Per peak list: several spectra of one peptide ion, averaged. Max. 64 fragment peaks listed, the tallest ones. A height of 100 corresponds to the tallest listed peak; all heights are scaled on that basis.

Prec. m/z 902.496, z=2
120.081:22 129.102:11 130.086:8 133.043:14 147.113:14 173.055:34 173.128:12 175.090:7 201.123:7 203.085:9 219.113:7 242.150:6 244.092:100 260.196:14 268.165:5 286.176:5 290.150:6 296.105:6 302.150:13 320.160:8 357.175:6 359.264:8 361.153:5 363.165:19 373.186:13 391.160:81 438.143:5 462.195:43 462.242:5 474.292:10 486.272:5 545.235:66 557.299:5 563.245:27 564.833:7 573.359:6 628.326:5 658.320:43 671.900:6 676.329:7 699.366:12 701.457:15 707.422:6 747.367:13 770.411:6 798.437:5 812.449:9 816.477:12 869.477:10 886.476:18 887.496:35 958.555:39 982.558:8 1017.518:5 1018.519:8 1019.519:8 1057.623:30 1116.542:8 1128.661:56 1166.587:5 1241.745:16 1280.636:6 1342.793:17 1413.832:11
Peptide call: [Carbamyl]-EAFATIAVAADKVDVLK - very high, 99%
Intensity explained: 77%
Source protein: Cytosol non-specific dipeptidase (pepD, P15288)
Residues: 261-277
Organism: Escherichia coli
Residues the ladder does not order: none
Assigned peaks: 244.09 is b2, 391.16 is b3, 545.24 is b5-H2O, 1128.66 is y11, 462.20 is b4, 658.32 is b6-H2O, 958.56 is y9, 173.06 is b1, 1057.62 is y10, 563.25 is b5, 120.08 is immonium F, 363.17 is a3, 1342.79 is y13, 1241.75 is y12, 701.46 is y6, 147.11 is y1, 260.20 is y2, 747.37 is b7, 302.15 is internal FAT-H2O, 816.48 is y7, 1413.83 is y14, 129.10 is y1-H2O, 474.29 is y4, 359.26 is y3, 130.09 is y1-NH3, 320.16 is internal FAT, 676.33 is b6, 564.83 is y11²⁺, 219.11 is internal AF, 671.90 is y13²⁺, 357.18 is internal VAAD, 242.15 is internal AVA, 573.36 is y5, 290.15 is internal AFA, 707.42 is y14²⁺, 286.18 is internal ATI, 268.17 is internal ATI-H2O

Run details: Organism: Escherichia coli. Fragmentation type: HCD.